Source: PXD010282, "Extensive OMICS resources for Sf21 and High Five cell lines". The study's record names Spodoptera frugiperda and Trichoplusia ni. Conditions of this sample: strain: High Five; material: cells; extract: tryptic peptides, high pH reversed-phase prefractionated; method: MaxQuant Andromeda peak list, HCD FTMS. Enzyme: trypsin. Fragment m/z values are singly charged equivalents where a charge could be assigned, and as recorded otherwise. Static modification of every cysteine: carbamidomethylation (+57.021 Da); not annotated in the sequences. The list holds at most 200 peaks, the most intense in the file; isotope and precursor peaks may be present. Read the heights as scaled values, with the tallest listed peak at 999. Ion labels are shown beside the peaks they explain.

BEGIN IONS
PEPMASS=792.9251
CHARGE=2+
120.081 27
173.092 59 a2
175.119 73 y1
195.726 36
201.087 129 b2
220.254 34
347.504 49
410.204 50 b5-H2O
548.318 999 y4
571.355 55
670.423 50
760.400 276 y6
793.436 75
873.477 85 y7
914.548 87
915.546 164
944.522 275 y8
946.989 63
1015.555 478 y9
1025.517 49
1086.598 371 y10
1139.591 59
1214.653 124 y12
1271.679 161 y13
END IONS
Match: EALGGAAAALPDPYLR 99%
Monoisotopic mass: 1583.8308 Da
Mass error: +3.1 ppm
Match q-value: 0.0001
Protein's organism: Trichoplusia ni